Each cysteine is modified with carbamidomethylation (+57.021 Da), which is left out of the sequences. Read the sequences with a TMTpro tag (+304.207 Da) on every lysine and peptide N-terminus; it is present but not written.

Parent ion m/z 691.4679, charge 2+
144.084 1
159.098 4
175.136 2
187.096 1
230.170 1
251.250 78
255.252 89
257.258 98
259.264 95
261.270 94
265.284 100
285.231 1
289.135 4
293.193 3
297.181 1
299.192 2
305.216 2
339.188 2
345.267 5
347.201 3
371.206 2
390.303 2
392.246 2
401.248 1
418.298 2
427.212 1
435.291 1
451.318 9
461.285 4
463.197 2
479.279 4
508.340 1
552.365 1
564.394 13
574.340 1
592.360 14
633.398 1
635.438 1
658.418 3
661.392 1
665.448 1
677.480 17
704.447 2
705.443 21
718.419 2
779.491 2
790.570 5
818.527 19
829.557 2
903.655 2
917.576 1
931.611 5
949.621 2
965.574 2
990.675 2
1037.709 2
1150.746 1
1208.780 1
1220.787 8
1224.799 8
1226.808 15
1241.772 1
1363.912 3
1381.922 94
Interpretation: SSLIILK, 85%; alternatively something unlisted, 15%
Mods: only the fixed ones; Elemental formula: C52[13C]14H118N10[15N]4O16; Mass error: +0.8 ppm; Explained intensity: 24%; Bonds covered: 6 of 6; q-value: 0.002; Protein match: Proteasome subunit alpha type (Psma5, A0A061IPM3); Observed mass: 1380.921 Da; Stretches of unproven order: none
Assigned peaks: {"1381.922": "prec", "705.443": "b4", "818.527": "b5", "677.480": "y3", "592.360": "b3", "564.394": "y2", "451.318": "y1", "931.611": "b6", "790.570": "y4", "479.279": "b2", "392.246": "b1", "903.655": "y5", "990.675": "y6"}

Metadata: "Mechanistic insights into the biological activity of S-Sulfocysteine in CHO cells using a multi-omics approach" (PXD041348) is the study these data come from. Sample organism: Cricetulus griseus. Digestion: trypsin. Measured on timsTOF Pro.